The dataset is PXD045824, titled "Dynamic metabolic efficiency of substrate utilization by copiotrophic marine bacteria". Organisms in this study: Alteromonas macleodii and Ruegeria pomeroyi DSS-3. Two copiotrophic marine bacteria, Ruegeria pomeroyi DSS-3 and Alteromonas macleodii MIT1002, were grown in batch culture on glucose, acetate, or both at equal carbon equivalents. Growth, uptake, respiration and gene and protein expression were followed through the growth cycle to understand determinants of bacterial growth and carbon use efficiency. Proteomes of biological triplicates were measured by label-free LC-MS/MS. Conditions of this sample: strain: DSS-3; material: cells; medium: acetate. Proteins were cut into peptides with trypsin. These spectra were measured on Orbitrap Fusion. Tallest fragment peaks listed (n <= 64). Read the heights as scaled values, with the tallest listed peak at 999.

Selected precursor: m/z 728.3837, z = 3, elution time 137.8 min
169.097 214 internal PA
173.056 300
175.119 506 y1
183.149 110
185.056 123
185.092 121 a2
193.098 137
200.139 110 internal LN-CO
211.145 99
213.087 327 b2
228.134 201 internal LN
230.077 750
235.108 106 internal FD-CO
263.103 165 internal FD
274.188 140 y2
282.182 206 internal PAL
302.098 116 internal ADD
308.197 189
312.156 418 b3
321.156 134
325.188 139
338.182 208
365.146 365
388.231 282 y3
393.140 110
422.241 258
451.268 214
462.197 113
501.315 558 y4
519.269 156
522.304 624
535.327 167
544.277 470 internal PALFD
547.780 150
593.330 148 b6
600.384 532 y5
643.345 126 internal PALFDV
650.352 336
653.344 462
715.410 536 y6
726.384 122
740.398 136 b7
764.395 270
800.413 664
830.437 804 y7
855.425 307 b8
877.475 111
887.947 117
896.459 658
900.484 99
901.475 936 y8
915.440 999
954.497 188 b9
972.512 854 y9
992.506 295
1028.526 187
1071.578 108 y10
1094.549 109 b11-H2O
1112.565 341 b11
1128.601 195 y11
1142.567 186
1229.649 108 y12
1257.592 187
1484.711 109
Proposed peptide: DPVPALFDVTGVAADDVLNVR (confidence 0.99)
Modifications: none
Formula: C97H155N25O32
Calculated monoisotopic mass: 2182.1270 Da
Explained intensity: 51%
Bond coverage: 17 of 20
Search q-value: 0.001
Source protein: SH3b domain-containing protein (SPO0041, Q5LWJ8)
Protein positions: 18-38
Order taken from the database: D1-P2, P4-L6